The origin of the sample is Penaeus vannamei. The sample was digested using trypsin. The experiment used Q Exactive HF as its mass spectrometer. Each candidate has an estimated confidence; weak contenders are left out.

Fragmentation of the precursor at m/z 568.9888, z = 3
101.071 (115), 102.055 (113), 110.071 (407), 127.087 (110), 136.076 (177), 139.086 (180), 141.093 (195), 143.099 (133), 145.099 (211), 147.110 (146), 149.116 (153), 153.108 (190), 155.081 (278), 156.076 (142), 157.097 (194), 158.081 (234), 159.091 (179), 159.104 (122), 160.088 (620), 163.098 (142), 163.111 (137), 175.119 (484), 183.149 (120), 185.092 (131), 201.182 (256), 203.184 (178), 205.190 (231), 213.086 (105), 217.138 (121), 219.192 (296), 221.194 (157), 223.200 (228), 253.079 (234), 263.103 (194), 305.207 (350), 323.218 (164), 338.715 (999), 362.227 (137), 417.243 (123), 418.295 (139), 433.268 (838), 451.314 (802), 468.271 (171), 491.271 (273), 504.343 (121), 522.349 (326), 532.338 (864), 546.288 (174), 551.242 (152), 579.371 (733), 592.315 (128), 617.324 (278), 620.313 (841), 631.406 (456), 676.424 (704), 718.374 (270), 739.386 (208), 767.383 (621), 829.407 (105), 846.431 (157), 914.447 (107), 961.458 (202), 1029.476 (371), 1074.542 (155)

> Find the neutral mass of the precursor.
The calculation (m/z − 1.00728) × 3 returns 1703.945 Da.

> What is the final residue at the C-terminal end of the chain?
Arginine (R).

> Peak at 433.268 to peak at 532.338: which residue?
The spacing comes out at 99.070. That corresponds to valine (V), residue mass 99.068.

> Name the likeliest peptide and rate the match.
[+304.2054]-QVVLDQTAEIER
Assignment confidence: 99%

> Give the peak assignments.
101.07  imm(Q)
102.06  imm(E)
175.12  y(1)
417.24  y(3)
433.27  b(1)
504.34  a(2)
532.34  b(2)
546.29  y(4)
617.32  y(5)
631.41  b(3)
718.37  y(6)
829.41  y(7)-NH3
846.43  y(7)
961.46  y(8)
1074.54  y(9)

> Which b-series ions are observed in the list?
b1, b2 and b3.

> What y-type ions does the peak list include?
y1, y3, y4, y5, y6, y7, y8 and y9.

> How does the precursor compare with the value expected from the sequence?
The calculated m/z is 568.9860, so the error is +5.0 ppm.

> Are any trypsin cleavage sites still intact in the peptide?
No missed cleavages.